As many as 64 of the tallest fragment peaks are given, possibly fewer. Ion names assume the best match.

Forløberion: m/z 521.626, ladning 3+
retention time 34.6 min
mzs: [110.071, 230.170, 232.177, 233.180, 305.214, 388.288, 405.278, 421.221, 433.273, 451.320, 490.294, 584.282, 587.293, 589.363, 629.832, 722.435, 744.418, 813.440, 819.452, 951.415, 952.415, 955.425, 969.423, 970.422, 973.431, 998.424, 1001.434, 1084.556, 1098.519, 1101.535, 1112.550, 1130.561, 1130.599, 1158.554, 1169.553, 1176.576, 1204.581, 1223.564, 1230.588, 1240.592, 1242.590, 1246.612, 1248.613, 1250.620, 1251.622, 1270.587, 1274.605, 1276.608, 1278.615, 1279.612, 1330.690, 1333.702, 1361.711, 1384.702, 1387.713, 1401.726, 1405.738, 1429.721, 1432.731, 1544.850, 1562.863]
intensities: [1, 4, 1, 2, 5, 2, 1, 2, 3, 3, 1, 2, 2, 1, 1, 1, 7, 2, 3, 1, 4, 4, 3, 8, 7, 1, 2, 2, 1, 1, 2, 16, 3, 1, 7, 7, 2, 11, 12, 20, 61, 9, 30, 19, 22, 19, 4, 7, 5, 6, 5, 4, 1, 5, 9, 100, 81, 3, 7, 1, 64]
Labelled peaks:
ion	m/z
tag ion	305.214
a1	405.278
b1	433.273
y1	451.320
b2	490.294
b3	589.363
y4	722.435
a8	1084.556
b8	1112.550
y8	1130.599
p	1562.863
Sequence: [TMTpro]-QGVTEAAEK[TMTpro] plus a sodium ion in place of a proton (+21.982 Da), site not determined
Est. probability: 0.35
Alternatives: anything else (0.65)
Neutral mass: 1561.856 Da

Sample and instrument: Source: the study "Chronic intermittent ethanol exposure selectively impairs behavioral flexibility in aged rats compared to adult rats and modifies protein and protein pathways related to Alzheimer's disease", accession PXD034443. Biological source: Rattus norvegicus. Sample conditions: material: hippocampus; time: aged (70 weeks old at start); tmt mix: ethanol gavage and water gavage rats; fraction: 19. Digestion enzyme: trypsin. The instrument in this experiment was Q Exactive HF.